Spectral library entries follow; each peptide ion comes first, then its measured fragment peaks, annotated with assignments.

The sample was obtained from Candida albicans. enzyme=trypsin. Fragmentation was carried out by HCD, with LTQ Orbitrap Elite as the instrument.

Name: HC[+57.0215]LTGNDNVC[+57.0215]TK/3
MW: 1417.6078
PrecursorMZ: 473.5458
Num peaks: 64
104.0538 18
110.0722 72 H immonium
125.0717 10
127.0513 11
129.1031 28 y1-H2O
130.0872 22 y1-NH3
133.0437 15 C(cam) immonium
147.1136 29 y1
153.0669 17
155.0936 24
159.0772 7 internal TG
170.0934 59
171.0774 9
172.0730 9 internal GN
175.1201 19
186.1250 6
192.0979 27
207.0889 7
217.1381 9
218.0970 34
229.0649 8
230.0783 16 internal ND
230.1518 11 y2-H2O
233.6165 16
234.0917 9 internal C[+57.0215]T-CO
246.0920 15
246.1282 8 internal C[+57.0215]L-CO
247.6140 18 b4-H2O++
248.1619 40 y2
256.6193 20 b4++
262.0875 9 internal C[+57.0215]T
270.1031 10 a2
274.1226 7 internal C[+57.0215]L
274.1898 22
281.0722 10
282.1467 11
283.0753 7
294.1300 7
298.0985 100 b2
300.0977 7
302.1628 35
315.1251 6
329.1470 7 internal DNV
375.1705 6 internal C[+57.0215]LT
390.1809 8 y3-H2O
391.1676 9 y3-NH3
393.1729 36 b3-H2O
408.1940 69 y3
411.1835 34 b3
494.2206 26 b4-H2O
507.2639 28 y4
512.2329 18 b4
517.2790 25
551.2432 9 b5-H2O
569.2521 19 b5
621.3082 14 y5
632.3037 37
683.2972 10 b6
703.3408 86
736.3355 13 y6
798.3235 12 b7
844.3655 17
873.3420 9
895.3329 6
Estimated confidence: very strong

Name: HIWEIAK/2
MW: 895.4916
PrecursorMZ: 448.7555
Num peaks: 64
101.0720 6
102.0561 5 E immonium
110.0723 100 H immonium
113.0718 8
120.0817 94
129.0665 5
129.1031 49 y1-H2O
130.0667 4
130.0871 33 y1-NH3
131.0824 36
136.0767 7
138.0672 8
141.0666 12
141.1033 4
143.1185 8
147.1137 44 y1
156.0776 5
158.0932 5
159.0774 28
159.0924 7 W immonium
167.0825 6
173.1293 5
175.1200 18
178.1349 13
185.1658 6
200.1401 8 y2-H2O
212.1043 12
218.1512 27 y2
223.1566 70 a2
228.1358 4
245.1259 5
251.1516 39 b2
253.1320 4
262.1520 6
267.1508 11
272.1754 5 internal IW-CO
290.1635 5
300.1732 8 internal IW
316.1310 19 internal WE
331.2357 13 y3
359.1578 8
392.1948 4
409.2220 15
419.2216 6 b3-H2O
429.2163 16 internal IWE
437.2304 7 b3
451.2696 17
460.2757 5 y4
477.2262 7
522.3073 6
548.2653 11 b4-H2O
566.2754 32 b4
579.3287 25
604.3329 11
646.3594 16 y5
666.3611 41
679.3626 7 b5
681.4113 7
686.4040 5
719.3837 4
737.3979 24
751.4048 4
759.4446 7 y6
824.4312 8
Estimated confidence: very strong

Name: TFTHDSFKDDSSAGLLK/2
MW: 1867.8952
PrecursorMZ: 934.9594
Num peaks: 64
110.0723 100 H immonium
120.0817 14 F immonium
129.1032 84 y1-H2O
130.0873 33 y1-NH3
136.0764 10
147.1137 70 y1
171.1142 9 internal GL
175.1204 12
193.0969 10
211.1200 11 internal TH-CO
221.0934 21
221.1296 67 a2
239.1157 27 internal TH
242.1887 11 y2-H2O
244.1665 12
249.1251 37 b2
253.0945 34 internal HD
260.1985 69 y2
334.1782 36
350.1738 11 b3
354.1432 30 internal THD
373.2839 12 y3
430.3055 29 y4
444.2834 14
459.2415 14 a4
469.2267 9 b4-H2O
487.2368 15 b4
501.3463 13 y5
588.3795 9 y6
602.2604 43 b5
671.2834 13 b6-H2O
675.4083 23 y7
689.2933 21 b6
731.3138 8
748.8224 15 b14++
760.3774 48 y14++
774.3626 11
790.4433 17 y8
791.3468 17
791.8710 16
792.3610 11
796.3469 9
796.8594 10 b15-NH3++
805.3655 14 b15++
805.8671 18 b15++ isotope
808.3702 12 a7
810.9005 40 y15++
818.3544 14 b7-H2O
836.3626 19 b7
884.4310 11 y16++
905.4642 27 y9
925.9553 18 parent-H2O++
926.4585 26 parent-H2O++ isotope
937.4470 53
1033.5642 23 y10
1079.4916 10 b9
1180.6270 14 y11
1194.5216 14 b10
1267.6600 34 y12
1328.6519 9
1382.6895 33 y13
1496.6290 9 b14
1497.6334 10 b14 isotope
1609.7274 14 b15
Estimated confidence: very strong

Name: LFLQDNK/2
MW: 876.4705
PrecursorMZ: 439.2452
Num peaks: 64
101.0719 2 Q immonium
102.0560 4
104.0540 3
110.0723 16
112.0882 3
120.0817 100 F immonium
129.1031 13 y1-H2O
130.0871 3 y1-NH3
136.0764 11
147.1136 6 y1
157.1345 9
158.0933 5
173.1293 5
175.1200 24
185.1294 5
185.1655 5
187.1452 2
199.1817 6
201.1246 17
207.1147 2
219.1504 44
226.1205 3
229.1186 4
233.1308 4
233.1662 14 a2
235.1090 3
242.1515 2
247.1456 16
251.1517 4
261.1256 3
261.1588 11 b2
267.1508 4
270.1568 9
288.2047 5
289.1633 3
326.6996 4
332.1598 3
349.1854 3
376.1844 4 y3
402.2505 8
416.2662 3
419.2462 5
420.2214 11
434.6858 4
453.2142 4
487.2188 3 y4-NH3
489.2445 12
504.2471 3 y4
533.3074 12
539.3227 16
563.3325 3
568.2367 2
591.2983 5
617.3295 8 b5
632.3766 24
636.3136 33
652.3931 7
654.3624 3
692.3441 10
731.3049 5
763.3806 5
764.3936 6 y6
783.3839 9
868.3569 2
Estimated confidence: very strong